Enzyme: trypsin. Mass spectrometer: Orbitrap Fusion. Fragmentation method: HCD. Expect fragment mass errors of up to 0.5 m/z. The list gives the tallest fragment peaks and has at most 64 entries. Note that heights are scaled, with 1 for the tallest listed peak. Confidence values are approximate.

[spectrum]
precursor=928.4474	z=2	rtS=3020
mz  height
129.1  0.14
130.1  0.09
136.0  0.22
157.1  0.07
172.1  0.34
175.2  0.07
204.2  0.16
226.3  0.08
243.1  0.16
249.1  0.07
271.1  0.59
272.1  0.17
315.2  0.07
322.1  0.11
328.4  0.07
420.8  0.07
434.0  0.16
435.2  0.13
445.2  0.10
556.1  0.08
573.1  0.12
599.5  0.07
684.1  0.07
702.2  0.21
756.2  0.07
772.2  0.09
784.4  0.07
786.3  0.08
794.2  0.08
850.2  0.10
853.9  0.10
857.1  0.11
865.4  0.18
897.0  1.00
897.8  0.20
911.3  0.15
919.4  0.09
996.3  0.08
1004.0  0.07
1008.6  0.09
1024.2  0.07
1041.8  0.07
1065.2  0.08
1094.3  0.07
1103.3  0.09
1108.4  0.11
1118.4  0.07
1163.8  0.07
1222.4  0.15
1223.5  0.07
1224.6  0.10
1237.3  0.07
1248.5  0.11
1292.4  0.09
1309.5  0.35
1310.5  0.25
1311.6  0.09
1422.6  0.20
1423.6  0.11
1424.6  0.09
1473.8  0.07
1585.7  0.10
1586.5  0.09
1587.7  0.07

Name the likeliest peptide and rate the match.
#1 NGVYLSNENYEQLQGK | 0.99

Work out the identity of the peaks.
129.1 y1-H2O
136.0 Y immonium
172.1 b2
204.2 y2
243.1 a3
271.1 b3
315.2 y3-NH3
434.0 b4
445.2 y4
556.1 y5-NH3
573.1 y5
702.2 y6
784.4 y13-H2O(2+)
865.4 y7
919.4 parent-H2O(2+)
1108.4 y9
1222.4 y10
1223.5 y10 isotope
1292.4 y11-NH3
1309.5 y11
1310.5 y11 isotope
1422.6 y12
1423.6 y12 isotope
1585.7 y13
1586.5 y13 isotope

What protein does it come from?
Kinesin-like protein KIF11-A (kif11-a, Q91783), residues 396 to 411 (shared; other genes: 3).

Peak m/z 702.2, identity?
The signal at m/z 702.2 is annotated y6: the last 6 residues (EQLQGK), charge 1+.

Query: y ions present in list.
y2, y4, y5, y6, y7, y9, y10, y11, y12 and y13.